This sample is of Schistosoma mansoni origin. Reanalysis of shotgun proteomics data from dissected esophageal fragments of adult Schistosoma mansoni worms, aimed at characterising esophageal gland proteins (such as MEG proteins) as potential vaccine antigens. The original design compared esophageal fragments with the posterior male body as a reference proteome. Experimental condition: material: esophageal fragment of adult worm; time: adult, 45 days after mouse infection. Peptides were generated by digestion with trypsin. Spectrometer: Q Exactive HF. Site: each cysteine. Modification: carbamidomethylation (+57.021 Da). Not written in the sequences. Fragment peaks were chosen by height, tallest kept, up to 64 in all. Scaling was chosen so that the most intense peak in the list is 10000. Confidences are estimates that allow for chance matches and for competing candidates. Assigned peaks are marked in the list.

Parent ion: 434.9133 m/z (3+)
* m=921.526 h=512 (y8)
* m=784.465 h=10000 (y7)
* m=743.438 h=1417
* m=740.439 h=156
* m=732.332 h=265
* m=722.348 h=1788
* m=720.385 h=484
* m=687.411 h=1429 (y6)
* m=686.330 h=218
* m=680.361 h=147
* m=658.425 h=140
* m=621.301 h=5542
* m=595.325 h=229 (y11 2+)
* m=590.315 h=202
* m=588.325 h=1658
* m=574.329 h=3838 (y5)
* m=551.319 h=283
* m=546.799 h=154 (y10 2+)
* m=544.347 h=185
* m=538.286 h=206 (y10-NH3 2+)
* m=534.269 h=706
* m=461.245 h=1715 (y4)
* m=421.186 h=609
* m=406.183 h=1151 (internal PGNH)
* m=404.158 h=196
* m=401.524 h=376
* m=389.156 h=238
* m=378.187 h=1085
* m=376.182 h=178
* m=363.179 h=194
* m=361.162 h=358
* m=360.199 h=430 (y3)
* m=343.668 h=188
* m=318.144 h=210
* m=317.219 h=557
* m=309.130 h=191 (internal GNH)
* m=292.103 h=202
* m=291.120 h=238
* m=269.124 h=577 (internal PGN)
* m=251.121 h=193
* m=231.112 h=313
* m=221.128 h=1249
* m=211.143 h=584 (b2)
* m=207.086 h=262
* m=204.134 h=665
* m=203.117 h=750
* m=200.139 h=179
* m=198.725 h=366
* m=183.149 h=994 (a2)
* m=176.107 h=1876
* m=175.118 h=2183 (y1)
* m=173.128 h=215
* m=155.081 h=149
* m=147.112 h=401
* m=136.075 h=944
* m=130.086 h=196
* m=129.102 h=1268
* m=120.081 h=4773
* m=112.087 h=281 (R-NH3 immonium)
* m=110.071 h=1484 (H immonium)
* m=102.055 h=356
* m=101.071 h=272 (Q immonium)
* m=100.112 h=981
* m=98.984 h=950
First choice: LPGNHPLLTGQR
How sure: very strong, 99%
Theoretical neutral mass: 1301.7204 Da
Mass error: -1.8 ppm
Explained intensity: 44%
Bonds covered: 9 of 11
Species: Schistosoma mansoni
Precursor neutral mass: 1301.718 Da